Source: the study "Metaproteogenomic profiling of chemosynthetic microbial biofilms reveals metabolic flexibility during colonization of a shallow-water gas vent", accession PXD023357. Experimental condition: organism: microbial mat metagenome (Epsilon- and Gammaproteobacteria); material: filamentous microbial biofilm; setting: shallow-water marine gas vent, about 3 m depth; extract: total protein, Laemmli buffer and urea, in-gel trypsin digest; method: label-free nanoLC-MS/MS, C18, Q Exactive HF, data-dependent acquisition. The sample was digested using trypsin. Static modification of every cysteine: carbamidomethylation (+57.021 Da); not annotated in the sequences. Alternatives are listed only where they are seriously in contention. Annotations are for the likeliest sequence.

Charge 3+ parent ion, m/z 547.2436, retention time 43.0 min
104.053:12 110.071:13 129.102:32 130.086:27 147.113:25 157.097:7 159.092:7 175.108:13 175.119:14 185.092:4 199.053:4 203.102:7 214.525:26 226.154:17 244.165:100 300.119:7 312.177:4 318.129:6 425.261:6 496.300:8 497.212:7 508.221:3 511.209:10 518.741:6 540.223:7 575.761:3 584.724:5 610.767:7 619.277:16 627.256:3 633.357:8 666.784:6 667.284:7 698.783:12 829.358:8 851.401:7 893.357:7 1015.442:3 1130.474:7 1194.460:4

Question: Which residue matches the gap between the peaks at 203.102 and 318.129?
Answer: Peak-to-peak difference 115.027; matches aspartate (D), residue mass 115.027.

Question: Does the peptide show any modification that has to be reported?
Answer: Yes. Reportable: oxidation on M9.

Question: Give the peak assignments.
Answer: 147.113 = y1, 244.165 = y2, 203.102 = b2, 318.129 = b3, 511.209 = b8^2, 584.724 = b9^2, 698.783 = b11^2, 129.102 = y1-H2O, 130.086 = y1-NH3, 226.154 = y2-H2O, 185.092 = b2-H2O, 300.119 = b3-H2O, 175.108 = a2, 540.223 = internal TDWH, 104.053 = immonium M, 110.071 = immonium H, 159.092 = immonium W

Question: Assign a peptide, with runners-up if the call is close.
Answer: TTDWHENHM(+15.99)LDPK [high, 99%]

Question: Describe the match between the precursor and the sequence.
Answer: The calculated m/z comes out at 547.2438, for an error of -0.4 ppm.

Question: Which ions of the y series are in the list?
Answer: y1 and y2.

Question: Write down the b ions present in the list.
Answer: b2, b3, b8, b9 and b11.

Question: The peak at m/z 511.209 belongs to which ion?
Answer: You are looking at b8^2 at m/z 511.209, which corresponds to the first 8 residues (TTDWHENH), charge 2+.